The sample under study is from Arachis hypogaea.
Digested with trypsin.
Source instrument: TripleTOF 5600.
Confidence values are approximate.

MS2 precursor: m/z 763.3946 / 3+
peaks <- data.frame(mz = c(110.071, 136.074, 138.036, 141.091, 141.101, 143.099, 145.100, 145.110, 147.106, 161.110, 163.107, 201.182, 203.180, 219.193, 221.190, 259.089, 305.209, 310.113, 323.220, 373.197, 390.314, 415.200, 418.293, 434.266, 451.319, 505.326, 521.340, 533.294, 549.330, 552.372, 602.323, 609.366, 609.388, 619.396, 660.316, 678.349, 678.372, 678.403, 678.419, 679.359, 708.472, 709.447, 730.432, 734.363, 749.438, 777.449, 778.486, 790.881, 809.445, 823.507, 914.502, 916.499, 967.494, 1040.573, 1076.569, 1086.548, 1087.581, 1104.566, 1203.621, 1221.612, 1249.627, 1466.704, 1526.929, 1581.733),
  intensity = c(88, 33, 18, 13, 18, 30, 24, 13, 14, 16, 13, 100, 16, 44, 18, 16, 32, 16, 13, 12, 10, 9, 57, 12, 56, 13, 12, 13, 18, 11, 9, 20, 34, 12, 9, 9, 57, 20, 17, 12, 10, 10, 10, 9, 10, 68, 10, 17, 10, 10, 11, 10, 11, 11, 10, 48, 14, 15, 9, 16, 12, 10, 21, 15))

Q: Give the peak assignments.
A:
  451.319 y1
  552.372 y2
  609.388 y3
  418.293 b1
  549.330 b2
  678.372 b3
  777.449 b4
  914.502 b5
  1086.548 b7
  1249.627 b8
  521.340 a2
  310.113 HGD internal
  110.071 imm(H)
  136.074 imm(Y)

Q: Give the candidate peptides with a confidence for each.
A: [iTRAQ8plex]-LMEVHGDYSEDVGTK[iTRAQ8plex] (0.99)